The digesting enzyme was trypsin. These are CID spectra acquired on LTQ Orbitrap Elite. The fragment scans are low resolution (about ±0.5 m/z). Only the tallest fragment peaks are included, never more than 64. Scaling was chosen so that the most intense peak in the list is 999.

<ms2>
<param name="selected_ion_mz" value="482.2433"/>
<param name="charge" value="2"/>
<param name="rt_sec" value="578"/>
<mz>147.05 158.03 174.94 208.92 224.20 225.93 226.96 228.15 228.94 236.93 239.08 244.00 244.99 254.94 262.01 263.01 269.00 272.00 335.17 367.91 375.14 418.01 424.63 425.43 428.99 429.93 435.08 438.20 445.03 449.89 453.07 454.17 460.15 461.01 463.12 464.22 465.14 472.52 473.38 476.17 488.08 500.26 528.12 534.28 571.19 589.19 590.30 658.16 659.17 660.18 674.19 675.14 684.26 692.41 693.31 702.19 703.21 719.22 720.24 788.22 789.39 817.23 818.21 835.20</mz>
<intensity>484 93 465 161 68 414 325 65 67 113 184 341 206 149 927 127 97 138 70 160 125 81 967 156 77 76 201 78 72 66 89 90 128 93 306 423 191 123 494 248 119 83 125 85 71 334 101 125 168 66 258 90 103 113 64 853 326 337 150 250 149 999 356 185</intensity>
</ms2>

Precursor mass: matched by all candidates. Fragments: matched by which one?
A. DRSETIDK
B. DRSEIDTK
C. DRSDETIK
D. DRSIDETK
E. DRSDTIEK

A fits best.

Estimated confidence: very high, 99%
Ions assigned: 817.23 = b7, 424.63 = y7++, 262.01 = y2, 702.19 = b6, 473.38 = prec-H2O++, 147.05 = y1, 818.21 = b7 isotope, 244.00 = a2, 589.19 = b5, 703.21 = b6 isotope, 476.17 = y4, 254.94 = b2-NH3, 272.00 = b2, 460.15 = a4, 375.14 = y3, 488.08 = b4, 684.26 = b6-H2O, 590.30 = b5 isotope, 571.19 = b5-H2O